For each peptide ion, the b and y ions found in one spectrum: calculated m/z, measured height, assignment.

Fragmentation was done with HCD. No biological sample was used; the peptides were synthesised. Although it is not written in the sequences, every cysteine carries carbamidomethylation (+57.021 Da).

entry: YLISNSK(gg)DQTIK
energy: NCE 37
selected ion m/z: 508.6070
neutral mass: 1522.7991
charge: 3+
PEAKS
#1 147.113,869 [y1]
#2 260.197,360 [y2]
#3 277.155,779 [b2]
#4 361.245,320 [y3]
#5 467.254,180 [y7++]
#6 489.303,440 [y4]
#7 524.275,110 [y8++]
#8 567.791,170 [y9++]
#9 604.330,999 [y5]
#10 846.468,340 [y6]
#11 933.500,579 [y7]
#12 1047.543,320 [y8]
#13 1134.575,689 [y9]

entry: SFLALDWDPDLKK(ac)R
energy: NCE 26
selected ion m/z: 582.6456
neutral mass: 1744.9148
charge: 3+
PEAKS
#1 175.119,30 [y1]
#2 235.108,579 [b2]
#3 293.705,20 [y4++]
#4 345.224,40 [y2]
#5 348.192,230 [b3]
#6 399.745,300 [y6++]
#7 419.229,100 [b4]
#8 457.259,60 [y7++]
#9 473.319,20 [y3]
#10 532.313,20 [b5]
#11 550.298,240 [y8++]
#12 586.404,60 [y4]
#13 607.812,460 [y9++]
#14 664.354,719 [y10++]
#15 699.872,999 [y11++]
#16 756.414,869 [y12++]
#17 798.483,360 [y6]
#18 913.510,90 [y7]
#19 1099.589,40 [y8]
#20 1214.616,40 [y9]

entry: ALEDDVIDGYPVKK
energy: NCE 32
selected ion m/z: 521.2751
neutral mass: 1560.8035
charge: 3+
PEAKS
#1 147.113,90 [y1]
#2 185.128,400 [b2]
#3 236.168,40 [y4++]
#4 275.208,200 [y2]
#5 314.171,20 [b3]
#6 346.211,10 [y6++]
#7 374.276,20 [y3]
#8 403.724,30 [y7++]
#9 460.266,70 [y8++]
#10 471.329,649 [y4]
#11 544.225,90 [b5]
#12 567.314,80 [y10++]
#13 624.827,160 [y11++]
#14 634.392,70 [y5]
#15 643.293,100 [b6]
#16 689.348,330 [y12++]
#17 691.414,509 [y6]
#18 745.891,70 [y13++]
#19 806.441,999 [y7]
#20 919.525,789 [y8]
#21 1018.593,90 [y9]
#22 1133.620,80 [y10]
#23 1248.647,20 [y11]

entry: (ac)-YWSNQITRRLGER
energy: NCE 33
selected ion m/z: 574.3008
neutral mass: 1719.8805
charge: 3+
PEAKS
#1 175.119,999 [y1]
#2 315.688,109 [y5++]
#3 361.183,109 [y3]
#4 392.160,218 [b2]
#5 393.738,36 [y6++]
#6 444.262,109 [y7++]
#7 474.267,327 [y4]
#8 500.804,73 [y8++]
#9 564.833,145 [y9++]
#10 621.855,200 [y10++]
#11 624.318,109 [b9++]
#12 665.371,890 [y11++]
#13 680.860,164 [b10++]
#14 709.370,55 [b11++]
#15 758.411,708 [y12++]
#16 773.892,509 [b12++]

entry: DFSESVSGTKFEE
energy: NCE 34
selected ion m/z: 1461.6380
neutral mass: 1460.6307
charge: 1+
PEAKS
#1 263.103,290 [b2]
#2 350.135,330 [b3]
#3 424.171,120 [y3]
#4 479.177,180 [b4]
#5 552.266,939 [y4]
#6 566.209,330 [b5]
#7 653.314,360 [y5]
#8 665.278,130 [b6]
#9 710.336,569 [y6]
#10 752.310,100 [b7]
#11 797.368,999 [y7]
#12 809.331,50 [b8]
#13 896.436,180 [y8]
#14 910.379,110 [b9]
#15 983.468,300 [y9]
#16 1038.474,50 [b10]
#17 1112.511,80 [y10]
#18 1185.542,380 [b11]
#19 1199.543,130 [y11]
#20 1314.585,220 [b12]
#21 1346.611,80 [y12]

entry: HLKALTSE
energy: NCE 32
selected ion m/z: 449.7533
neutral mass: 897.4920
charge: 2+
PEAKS
#1 148.060,729 [y1]
#2 235.092,999 [y2]
#3 251.150,769 [b2]
#4 332.711,140 [b6++]
#5 336.140,140 [y3]
#6 376.227,90 [b7++]
#7 379.245,110 [b3]
#8 563.366,310 [b5]
#9 648.356,180 [y6]
#10 664.414,180 [b6]
#11 761.440,140 [y7]

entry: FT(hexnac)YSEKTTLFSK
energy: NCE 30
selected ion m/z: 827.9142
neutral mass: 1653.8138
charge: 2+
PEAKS
#1 147.113,210 [y1]
#2 234.145,569 [y2]
#3 381.213,290 [y3]
#4 494.297,80 [y4]
#5 520.785,190 [y9++]
#6 595.345,120 [y5]
#7 602.316,999 [y10++]
#8 696.393,500 [y6]
#9 824.488,470 [y7]
#10 953.530,340 [y8]
#11 1040.562,609 [y9]
#12 1203.626,639 [y10]

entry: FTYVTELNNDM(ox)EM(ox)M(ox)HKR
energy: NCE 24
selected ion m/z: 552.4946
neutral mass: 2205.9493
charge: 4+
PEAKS
#1 175.119,70 [y1]
#2 249.123,340 [b2]
#3 303.214,20 [y2]
#4 367.675,40 [y5++]
#5 375.821,40 [y8+++]
#6 412.187,130 [b3]
#7 413.835,100 [y9+++]
#8 432.197,40 [y6++]
#9 451.850,140 [y10+++]
#10 489.544,170 [y11+++]
#11 505.714,200 [y7++]
#12 511.255,210 [b4]
#13 563.228,410 [y8++]
#14 566.241,110 [y13+++]
#15 612.303,80 [b5]
#16 620.249,689 [y9++]
#17 653.618,80 [y15+++]
#18 677.271,999 [y10++]
#19 733.813,310 [y11++]
#20 741.345,260 [b6]
#21 798.334,140 [y12++]
#22 848.858,460 [y13++]
#23 854.429,40 [b7]
#24 898.392,110 [y14++]

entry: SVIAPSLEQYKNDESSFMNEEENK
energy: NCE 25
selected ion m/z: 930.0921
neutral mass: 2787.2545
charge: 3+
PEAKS
#1 147.113,30 [y1]
#2 187.108,330 [b2]
#3 261.156,30 [y2]
#4 300.192,470 [b3]
#5 371.229,170 [b4]
#6 390.198,30 [y3]
#7 468.282,30 [b5]
#8 519.241,30 [y4]
#9 648.284,40 [y5]
#10 762.326,80 [y6]
#11 893.367,140 [y7]
#12 1040.435,30 [y8]
#13 1060.939,50 [y17++]
#14 1127.467,50 [y9]
#15 1160.997,70 [y19++]
#16 1209.524,999 [y20++]
#17 1214.499,70 [y10]
#18 1245.042,410 [y21++]
#19 1301.584,290 [y22++]

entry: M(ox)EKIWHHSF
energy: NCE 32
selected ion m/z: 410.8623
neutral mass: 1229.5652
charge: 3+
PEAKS
#1 166.086,999 [y1]
#2 253.118,539 [y2]
#3 264.122,60 [y4++]
#4 277.085,100 [b2]
#5 352.675,20 [b5++]
#6 357.161,110 [y5++]
#7 390.177,599 [y3]
#8 405.180,100 [b3]
#9 413.703,200 [y6++]
#10 421.205,150 [b6++]
#11 477.751,140 [y7++]
#12 489.734,40 [b7++]
#13 518.264,120 [b4]
#14 527.236,460 [y4]
#15 542.272,170 [y8++]
#16 704.344,250 [b5]
#17 713.315,270 [y5]
#18 826.399,100 [y6]
#19 841.403,210 [b6]